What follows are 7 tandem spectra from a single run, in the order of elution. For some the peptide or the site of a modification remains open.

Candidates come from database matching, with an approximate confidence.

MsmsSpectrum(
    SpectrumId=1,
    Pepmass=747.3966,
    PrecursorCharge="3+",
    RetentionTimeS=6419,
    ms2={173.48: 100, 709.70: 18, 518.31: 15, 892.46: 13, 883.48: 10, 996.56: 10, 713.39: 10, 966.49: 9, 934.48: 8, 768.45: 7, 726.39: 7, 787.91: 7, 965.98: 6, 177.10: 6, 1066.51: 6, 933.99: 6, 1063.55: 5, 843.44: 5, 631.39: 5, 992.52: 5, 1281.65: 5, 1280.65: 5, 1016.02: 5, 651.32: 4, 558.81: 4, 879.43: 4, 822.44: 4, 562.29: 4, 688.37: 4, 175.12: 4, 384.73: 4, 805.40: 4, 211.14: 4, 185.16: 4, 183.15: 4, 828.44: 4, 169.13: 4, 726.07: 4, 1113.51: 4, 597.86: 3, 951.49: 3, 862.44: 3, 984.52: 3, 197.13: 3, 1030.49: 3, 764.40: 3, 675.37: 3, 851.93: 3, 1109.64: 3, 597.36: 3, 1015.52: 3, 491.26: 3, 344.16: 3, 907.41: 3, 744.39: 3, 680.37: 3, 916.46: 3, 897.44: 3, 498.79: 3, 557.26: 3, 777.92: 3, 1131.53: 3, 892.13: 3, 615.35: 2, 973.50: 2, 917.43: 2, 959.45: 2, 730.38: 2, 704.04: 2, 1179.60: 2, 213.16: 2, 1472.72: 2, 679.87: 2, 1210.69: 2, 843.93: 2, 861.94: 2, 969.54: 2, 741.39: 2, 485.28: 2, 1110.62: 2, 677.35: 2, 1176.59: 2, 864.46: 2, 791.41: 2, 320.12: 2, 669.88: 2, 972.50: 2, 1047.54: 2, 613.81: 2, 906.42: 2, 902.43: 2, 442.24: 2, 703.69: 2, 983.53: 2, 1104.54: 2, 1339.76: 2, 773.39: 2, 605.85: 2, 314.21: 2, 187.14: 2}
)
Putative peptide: IPVM[Oxidation]GATSEGATILDHLPFVR
Probability: 0.99
Peak assignments:
175.12: y1
518.31: y4
631.39: y5
768.45: y6
384.73: y6++
883.48: y7
442.24: y7++
996.56: y8
498.79: y8++
1109.64: y9
1210.69: y10
605.85: y10++
669.88: y12++
777.92: y14++
828.44: y15++
892.46: y17++
965.98: y18++
1015.52: y19++
677.35: y19+++
709.70: y20+++
211.14: b2
773.39: b8
902.43: b9
959.45: b10
1030.49: b11
1131.53: b12
1472.72: b15
805.40: b16++
861.94: b17++
933.99: y18-CH4SO++
983.53: y19-CH4SO++
966.49: b11-CH4SO
1113.51: b12-H2O
183.15: a2
726.07: parent-CH4SO+++
741.39: parent-H2O+++
344.16: int(PVM[Oxidation])
726.39: parent-CH4SO+++ isotope
862.44: b17++ isotope
934.48: y18-CH4SO++ isotope
1016.02: y19++ isotope

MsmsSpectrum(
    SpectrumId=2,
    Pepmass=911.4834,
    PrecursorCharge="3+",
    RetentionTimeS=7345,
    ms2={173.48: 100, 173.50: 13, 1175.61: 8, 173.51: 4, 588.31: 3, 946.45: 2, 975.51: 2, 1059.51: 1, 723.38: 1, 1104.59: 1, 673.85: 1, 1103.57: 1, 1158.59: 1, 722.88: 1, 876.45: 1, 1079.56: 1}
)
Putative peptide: KDQVEYLVQQNVIPPFC[Carboxymethyl]NLLSVK
Probability: 0.60
Peak assignments:
1175.61: y10
588.31: y10++
876.45: b7
975.51: b8
1103.57: b9
722.88: b12++
1158.59: y10-NH3
723.38: b12++ isotope

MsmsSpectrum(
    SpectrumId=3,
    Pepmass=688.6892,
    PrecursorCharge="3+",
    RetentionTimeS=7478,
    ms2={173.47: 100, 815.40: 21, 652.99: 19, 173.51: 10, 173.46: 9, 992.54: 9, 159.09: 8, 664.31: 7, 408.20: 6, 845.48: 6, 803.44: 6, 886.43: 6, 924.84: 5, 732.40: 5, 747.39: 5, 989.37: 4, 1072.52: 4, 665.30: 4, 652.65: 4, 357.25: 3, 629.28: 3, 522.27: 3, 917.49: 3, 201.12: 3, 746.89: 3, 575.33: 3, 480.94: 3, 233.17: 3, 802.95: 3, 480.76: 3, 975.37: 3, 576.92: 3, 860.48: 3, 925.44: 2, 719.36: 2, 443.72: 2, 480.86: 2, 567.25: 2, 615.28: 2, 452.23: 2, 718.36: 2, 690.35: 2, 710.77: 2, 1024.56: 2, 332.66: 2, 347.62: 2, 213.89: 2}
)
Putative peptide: KEDLVFIFWAPEC[Carboxymethyl]APLK
Probability: 0.90
Peak assignments:
357.25: y3
815.40: y7
408.20: y7++
886.43: y8
443.72: y8++
1072.52: y9
732.40: b6
845.48: b7
992.54: b8
159.09: immonium W

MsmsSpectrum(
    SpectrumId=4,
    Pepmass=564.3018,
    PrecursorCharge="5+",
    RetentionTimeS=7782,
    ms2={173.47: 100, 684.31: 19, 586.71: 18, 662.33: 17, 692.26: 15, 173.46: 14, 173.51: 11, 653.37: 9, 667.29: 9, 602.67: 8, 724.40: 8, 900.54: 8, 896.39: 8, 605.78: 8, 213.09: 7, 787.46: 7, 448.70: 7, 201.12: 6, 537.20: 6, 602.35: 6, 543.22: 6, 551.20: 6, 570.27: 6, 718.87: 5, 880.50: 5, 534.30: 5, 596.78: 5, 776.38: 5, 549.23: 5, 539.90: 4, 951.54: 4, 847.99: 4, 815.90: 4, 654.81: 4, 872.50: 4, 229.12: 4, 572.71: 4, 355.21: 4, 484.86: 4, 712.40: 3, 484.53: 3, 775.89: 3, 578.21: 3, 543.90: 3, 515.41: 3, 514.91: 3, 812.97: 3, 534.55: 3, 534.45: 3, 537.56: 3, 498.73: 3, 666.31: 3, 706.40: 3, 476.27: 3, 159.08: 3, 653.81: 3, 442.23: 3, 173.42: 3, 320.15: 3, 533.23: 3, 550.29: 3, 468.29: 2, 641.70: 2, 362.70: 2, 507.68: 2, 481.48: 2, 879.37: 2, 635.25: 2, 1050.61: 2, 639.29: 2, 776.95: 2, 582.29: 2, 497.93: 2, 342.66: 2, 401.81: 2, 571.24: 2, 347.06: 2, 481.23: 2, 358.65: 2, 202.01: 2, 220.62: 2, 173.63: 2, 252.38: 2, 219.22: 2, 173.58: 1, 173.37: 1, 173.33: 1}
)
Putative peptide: LGHDFNPDVQAAFQKVVAGVANALAHK
Probability: 0.90
Peak assignments:
355.21: y3
468.29: y4
653.37: y6
724.40: y7
362.70: y7++
880.50: y9
951.54: y10
476.27: y10++
1050.61: y11
776.95: y15++
847.99: y17++
570.27: b5
684.31: b6
342.66: b6++
896.39: b8
448.70: b8++
666.31: b6-H2O
667.29: b6-NH3
879.37: b8-NH3
582.29: int(PDVQAA)

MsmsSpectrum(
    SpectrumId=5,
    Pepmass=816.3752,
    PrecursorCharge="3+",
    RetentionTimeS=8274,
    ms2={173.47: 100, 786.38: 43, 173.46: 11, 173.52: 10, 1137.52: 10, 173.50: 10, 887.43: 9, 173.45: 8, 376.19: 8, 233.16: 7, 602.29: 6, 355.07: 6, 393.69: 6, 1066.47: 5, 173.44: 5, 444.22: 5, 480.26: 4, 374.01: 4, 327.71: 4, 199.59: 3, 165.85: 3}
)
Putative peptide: FIDVSTLC[Carboxymethyl]EMLSYTPSPSQDR
Probability: 0.90
Peak assignments:
602.29: y5
786.38: y7
393.69: y7++
887.43: y8
444.22: y8++
1137.52: y10
376.19: b3
1066.47: b9
233.16: a2

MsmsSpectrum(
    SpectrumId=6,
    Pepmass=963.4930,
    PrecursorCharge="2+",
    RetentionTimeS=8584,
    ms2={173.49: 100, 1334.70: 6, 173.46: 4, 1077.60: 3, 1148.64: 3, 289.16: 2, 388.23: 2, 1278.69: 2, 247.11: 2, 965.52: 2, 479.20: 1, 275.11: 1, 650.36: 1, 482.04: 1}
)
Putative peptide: C[Carboxymethyl]LFGLGEALNSIYVVGGR
Probability: 0.90
Peak assignments:
289.16: y3
388.23: y4
650.36: y6
1077.60: y10
1148.64: y11
1334.70: y13
275.11: b2
479.20: b4
247.11: a2

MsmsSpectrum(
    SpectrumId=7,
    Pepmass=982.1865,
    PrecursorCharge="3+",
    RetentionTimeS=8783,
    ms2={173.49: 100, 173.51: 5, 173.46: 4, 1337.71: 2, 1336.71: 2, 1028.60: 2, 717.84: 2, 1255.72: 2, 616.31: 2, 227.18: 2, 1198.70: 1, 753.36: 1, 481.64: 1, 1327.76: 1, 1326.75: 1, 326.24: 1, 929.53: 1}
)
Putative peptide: VAGM[Oxidation]LQSFQGNDVAAIAGGLVDAEALVALK
Probability: 0.60
Peak assignments:
929.53: y9
1028.60: y10
1198.70: y12
1255.72: y13
616.31: b6

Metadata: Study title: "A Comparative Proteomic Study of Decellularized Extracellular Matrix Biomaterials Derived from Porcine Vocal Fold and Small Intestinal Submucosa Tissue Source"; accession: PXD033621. The origin of the sample is Sus scrofa. Experimental condition: material: vocal fold; treatment: native (not decellularized). Proteins were proteolysed with trypsin. Run on Orbitrap Fusion.